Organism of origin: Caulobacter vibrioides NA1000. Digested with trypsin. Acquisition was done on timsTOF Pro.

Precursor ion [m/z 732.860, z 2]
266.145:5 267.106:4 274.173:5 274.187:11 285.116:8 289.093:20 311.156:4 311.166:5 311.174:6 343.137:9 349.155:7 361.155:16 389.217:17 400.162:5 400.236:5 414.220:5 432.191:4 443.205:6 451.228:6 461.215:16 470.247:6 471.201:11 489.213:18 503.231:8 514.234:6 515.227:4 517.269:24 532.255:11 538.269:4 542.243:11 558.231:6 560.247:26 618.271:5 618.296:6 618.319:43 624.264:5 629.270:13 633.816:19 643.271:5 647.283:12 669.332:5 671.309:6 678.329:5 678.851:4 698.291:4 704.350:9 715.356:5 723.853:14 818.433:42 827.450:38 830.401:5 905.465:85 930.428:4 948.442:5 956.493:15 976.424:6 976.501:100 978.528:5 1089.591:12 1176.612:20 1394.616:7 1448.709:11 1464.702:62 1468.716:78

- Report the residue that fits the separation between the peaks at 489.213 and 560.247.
  The gap is 71.034, which matches alanine (A), residue mass 71.037.

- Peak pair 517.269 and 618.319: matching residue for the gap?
  Taking the difference yields 101.050, in agreement with threonine (T), residue mass 101.048.

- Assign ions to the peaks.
  274.19 -> y2 | 389.22 -> y3 | 517.27 -> y5 | 618.32 -> y6 | 818.43 -> y8 | 905.47 -> y9 | 976.50 -> y10 | 1089.59 -> y11 | 1176.61 -> y12 | 289.09 -> b3 | 489.21 -> b5 | 560.25 -> b6 | 647.28 -> b7 | 948.44 -> b10 | 471.20 -> b5-18 | 542.24 -> b6-18 | 629.27 -> b7-18 | 930.43 -> b10-18 | 461.22 -> a5 | 532.26 -> a6 | 723.85 -> prec-18^2 | 1464.70 -> prec | 361.16 -> internal C(cam)SL | 432.19 -> internal C(cam)SLA

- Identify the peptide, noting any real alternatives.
  - AGC(cam)SLASSITGADVR (confidence 99%)

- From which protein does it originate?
  Quinolinate synthase (nadA, B8H2F3), residues 125 to 139.